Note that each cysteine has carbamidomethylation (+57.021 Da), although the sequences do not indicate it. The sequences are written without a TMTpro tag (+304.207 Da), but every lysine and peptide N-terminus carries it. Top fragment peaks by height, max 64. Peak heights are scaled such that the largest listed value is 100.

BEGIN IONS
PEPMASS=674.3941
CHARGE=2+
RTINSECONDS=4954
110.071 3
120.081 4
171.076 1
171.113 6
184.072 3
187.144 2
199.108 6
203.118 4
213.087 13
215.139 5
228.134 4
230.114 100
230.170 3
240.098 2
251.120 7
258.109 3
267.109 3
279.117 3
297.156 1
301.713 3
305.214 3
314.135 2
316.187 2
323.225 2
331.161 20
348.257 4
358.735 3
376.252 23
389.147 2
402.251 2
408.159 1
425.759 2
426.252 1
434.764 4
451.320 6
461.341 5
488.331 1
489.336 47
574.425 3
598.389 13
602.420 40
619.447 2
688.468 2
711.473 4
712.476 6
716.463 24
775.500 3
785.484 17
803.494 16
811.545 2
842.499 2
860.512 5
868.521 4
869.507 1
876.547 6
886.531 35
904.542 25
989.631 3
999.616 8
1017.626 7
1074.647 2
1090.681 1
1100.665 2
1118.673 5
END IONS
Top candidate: AIINSTITPN (high)
Modified residues: only the fixed ones; Calculated mass: 1346.7730 Da; Error: +0.5 ppm; Matched intensity: 80%; Backbone bonds with an ion: 8 of 9; Protein: Homer protein homolog 1 (Homer1, Q9Z214); Location: 55-64; Taxon: Rattus norvegicus; Neutral mass: 1346.774 Da
Fragment assignments: 171.113 [internal TP-28] | 187.144 [internal TI-28] | 199.108 [internal TP] | 213.087 [y2-17] | 215.139 [internal TI] | 228.134 [internal IN] | 230.114 [y2] | 305.214 [intact tag] | 314.135 [y3-17] | 316.187 [internal TIT] | 331.161 [y3] | 348.257 [a1] | 376.252 [b1] | 461.341 [a2] | 489.336 [b2] | 574.425 [a3] | 602.420 [b3] | 688.468 [a4] | 716.463 [b4] | 775.500 [a5] | 785.484 [b5-18] | 803.494 [b5] | 876.547 [a6] | 886.531 [b6-18] | 904.542 [b6] | 989.631 [a7] | 999.616 [b7-18] | 1017.626 [b7] | 1090.681 [a8] | 1100.665 [b8-18] | 1118.673 [b8]

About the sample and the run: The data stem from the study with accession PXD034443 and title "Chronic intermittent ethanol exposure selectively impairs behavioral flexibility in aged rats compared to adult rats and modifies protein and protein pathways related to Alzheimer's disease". The biological material was derived from Rattus norvegicus. Sample details: material: hippocampus; time: young adult (8 weeks old at start); tmt mix: ethanol gavage and water gavage rats; fraction: 7. Proteolysis: trypsin. The instrument in this experiment was Q Exactive HF.